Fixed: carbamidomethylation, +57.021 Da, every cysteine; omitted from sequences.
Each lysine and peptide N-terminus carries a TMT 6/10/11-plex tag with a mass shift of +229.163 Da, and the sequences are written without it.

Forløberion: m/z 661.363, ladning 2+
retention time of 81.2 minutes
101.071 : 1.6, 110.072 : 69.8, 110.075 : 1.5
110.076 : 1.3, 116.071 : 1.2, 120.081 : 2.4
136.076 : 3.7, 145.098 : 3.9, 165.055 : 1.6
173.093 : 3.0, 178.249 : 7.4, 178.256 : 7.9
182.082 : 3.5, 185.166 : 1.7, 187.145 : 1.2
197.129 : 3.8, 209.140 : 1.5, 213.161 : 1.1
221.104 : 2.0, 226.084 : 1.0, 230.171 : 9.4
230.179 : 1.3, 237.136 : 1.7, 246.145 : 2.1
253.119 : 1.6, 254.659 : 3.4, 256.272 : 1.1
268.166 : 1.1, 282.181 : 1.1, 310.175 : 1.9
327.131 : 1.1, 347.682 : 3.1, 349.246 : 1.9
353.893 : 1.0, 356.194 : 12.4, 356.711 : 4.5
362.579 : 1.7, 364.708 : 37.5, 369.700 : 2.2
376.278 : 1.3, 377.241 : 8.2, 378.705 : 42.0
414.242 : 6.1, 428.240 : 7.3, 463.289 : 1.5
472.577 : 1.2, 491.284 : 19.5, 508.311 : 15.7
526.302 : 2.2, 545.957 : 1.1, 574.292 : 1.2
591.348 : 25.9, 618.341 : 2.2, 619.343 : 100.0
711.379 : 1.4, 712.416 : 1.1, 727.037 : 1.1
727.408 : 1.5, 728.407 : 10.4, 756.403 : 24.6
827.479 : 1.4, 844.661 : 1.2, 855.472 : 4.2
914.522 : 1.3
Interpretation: FNQHVITAY (almost certain, 99%)
Modified residues: only the fixed ones
Elemental formula: C59[13C]4H93N14[15N]O16
Monoisotopic mass: 1320.7029 Da
Intensity explained: 72%
Protein match: cysteine-S-conjugate beta-lyase (Dhaf_4223, B8FUG0)
Position in protein: 230-238
Order taken from the database: I6-T7
Ion assignments: 101.071 Imm-Q, 110.072 Imm-H, 120.081 Imm-F, 136.076 Imm-Y, 145.098 int(TA-CO), 173.093 int(TA), 182.082 y1, 185.166 int(VI-CO), 209.140 int(HV-CO), 213.161 int(VI), 230.171 cleaved tag, 237.136 int(HV), 253.119 y2, 349.246 a1, 369.700 b4-H2O++, 377.241 b1, 378.705 b4++, 428.240 b5++, 463.289 a2, 491.284 b2, 526.302 b7-H2O++, 591.348 a3, 619.343 b3, 728.407 a4, 756.403 b4, 827.479 a5, 855.472 b5

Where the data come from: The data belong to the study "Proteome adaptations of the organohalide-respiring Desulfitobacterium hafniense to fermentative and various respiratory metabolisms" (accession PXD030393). Sample species: Desulfitobacterium hafniense DCB-2. Conditions of this sample: strain: DCB-2; material: cells; extract: OFF-Gel peptide fraction; fraction: 09. The enzyme used for digestion was trypsin. Instrument: Orbitrap Fusion Lumos; fragmentation: HCD.